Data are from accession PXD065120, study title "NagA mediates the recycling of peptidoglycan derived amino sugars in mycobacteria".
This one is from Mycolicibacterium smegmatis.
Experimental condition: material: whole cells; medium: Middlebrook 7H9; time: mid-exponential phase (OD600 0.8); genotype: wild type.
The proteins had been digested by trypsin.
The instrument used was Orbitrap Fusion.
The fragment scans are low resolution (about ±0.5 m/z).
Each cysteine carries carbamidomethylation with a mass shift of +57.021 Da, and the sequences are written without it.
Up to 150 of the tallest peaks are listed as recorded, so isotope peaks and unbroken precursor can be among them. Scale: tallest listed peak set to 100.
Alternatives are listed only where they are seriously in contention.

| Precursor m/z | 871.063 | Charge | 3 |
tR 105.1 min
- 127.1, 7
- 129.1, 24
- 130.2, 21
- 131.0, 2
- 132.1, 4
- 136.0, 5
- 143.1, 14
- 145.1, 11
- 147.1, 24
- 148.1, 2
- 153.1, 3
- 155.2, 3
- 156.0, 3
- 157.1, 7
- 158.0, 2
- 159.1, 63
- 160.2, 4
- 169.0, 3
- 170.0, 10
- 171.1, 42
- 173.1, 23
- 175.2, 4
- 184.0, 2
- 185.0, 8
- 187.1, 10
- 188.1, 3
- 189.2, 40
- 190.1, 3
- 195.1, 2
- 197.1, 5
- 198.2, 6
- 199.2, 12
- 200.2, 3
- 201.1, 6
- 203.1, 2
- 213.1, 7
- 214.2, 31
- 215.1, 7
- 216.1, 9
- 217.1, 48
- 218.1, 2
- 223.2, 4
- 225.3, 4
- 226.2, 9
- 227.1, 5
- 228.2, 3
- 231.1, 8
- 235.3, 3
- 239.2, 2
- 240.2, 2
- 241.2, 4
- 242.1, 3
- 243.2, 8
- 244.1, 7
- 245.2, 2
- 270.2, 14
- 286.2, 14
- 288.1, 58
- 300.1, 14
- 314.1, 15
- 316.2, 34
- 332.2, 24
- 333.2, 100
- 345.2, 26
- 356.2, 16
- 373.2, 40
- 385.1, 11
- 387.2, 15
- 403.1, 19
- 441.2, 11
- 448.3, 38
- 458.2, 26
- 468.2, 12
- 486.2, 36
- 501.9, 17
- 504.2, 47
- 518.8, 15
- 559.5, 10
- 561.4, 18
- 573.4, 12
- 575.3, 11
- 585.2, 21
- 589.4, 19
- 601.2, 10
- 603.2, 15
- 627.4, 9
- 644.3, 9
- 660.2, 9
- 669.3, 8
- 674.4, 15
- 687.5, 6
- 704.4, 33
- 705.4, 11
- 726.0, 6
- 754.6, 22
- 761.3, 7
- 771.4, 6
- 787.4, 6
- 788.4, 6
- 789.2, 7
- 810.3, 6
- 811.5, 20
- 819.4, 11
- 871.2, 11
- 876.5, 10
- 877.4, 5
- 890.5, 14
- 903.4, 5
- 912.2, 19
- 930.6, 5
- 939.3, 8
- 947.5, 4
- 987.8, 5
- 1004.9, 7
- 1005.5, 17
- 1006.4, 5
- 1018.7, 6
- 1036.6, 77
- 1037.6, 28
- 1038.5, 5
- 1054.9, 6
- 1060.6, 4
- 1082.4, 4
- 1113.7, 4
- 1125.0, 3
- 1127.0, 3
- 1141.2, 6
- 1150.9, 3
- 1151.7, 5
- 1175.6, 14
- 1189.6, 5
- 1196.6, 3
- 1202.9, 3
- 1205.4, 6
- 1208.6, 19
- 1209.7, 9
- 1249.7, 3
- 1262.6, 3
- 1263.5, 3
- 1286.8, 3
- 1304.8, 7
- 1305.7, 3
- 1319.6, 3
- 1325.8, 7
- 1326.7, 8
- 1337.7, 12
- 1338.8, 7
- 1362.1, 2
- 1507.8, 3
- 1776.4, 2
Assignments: 333.2 y2, 1036.6 y8, 159.1 W immonium, 217.1 b2, 504.2 b5, 189.2 a2, 448.3 y3, 486.2 b5-18, 316.2 y2-17, 1037.6 y8 isotope, 332.2 b3, 147.1 y1, 129.1 y1-18, 754.6 y13^2, 585.2 b6-18, 811.5 y6, 1208.6 y10, 912.2 y15^2, 561.4 y4, 603.2 b6, 674.4 y5, 518.8 y8^2, 314.1 b3-18, 199.2 b2-18, 1337.7 y11, 819.4 y14^2, 1209.7 y10 isotope, 669.3 y11^2, 1338.8 y11 isotope, 789.2 b7, 771.4 b7-18, 726.0 y12^2, 1018.7 y8-18, 1151.7 y9, 1082.4 b19^2, 1319.6 y11-18, 1507.8 y13
What it could be:
1. TDDGDVWWEGLEGDPQHLIDWK, 99%
Mods: none | Formula: C118H163N29O39 | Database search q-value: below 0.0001